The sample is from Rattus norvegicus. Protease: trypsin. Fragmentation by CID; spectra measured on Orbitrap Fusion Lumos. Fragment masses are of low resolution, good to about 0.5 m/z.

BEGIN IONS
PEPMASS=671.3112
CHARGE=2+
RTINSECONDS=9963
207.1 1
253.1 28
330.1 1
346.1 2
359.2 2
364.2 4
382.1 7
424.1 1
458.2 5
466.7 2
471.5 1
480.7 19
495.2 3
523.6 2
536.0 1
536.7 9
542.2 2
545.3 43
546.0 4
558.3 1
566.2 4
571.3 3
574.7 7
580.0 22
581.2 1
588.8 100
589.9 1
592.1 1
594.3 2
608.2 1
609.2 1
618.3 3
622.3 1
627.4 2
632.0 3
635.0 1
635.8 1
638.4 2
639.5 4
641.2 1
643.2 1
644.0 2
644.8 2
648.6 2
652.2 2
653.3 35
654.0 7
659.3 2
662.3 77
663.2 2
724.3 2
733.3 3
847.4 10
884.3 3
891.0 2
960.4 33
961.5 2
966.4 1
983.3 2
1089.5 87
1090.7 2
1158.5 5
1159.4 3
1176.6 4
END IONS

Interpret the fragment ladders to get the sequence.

In neutral form, the 2+ precursor at m/z 671.3112 has a mass of 1340.608 Da.

y-ion series, C-terminus onward, starting at 19.018 (water plus a proton):
y2 253.1: +234.1 = tentatively A + Y, or F + S, or H + P, or M(+15.99) + S, order unknown
y3 382.1: +129.0 = E
y4 495.2: +113.1 = L/I
y? 884.3: +389.1 = an unresolved gap
Step from the last y ion to MH+: 457.3 = tentatively D + L/I, or E + V, or M + P, or N + N, after taking off the terminal +229.16, order unknown

Reading from the N-terminal end, the b series starts at a proton (1.007):
b1 359.2: +358.2 = E with the terminal +229.16
b2 458.2: +99.0 = V
b3 618.3: +160.1 = C(+57.02)
b4 733.3: +115.0 = D
b5 847.4: +114.1 = N
b6 960.4: +113.0 = L/I
b7 1089.5: +129.1 = E
b8 1176.6: +87.1 = S
What is left from the last b ion to MH+ less water: 147.0 = F

With a calculated mass of 1340.612 Da, (+229.16)-EVC(+57.02)DNLESF is the matched peptide. The ladders do not distinguish L from I.

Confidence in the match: 99%
Fragment annotation:
y2 253.1
y3 382.1
y4 495.2
y7 884.3
b1 359.2
b2 458.2
b3 618.3
b4 733.3
b5 847.4
b6 960.4
b7 1089.5
b8 1176.6
y3-H2O 364.2
b8-H2O 1158.5
parent-H2O++ 662.3
b6 iso1 961.5
b7 iso1 1090.7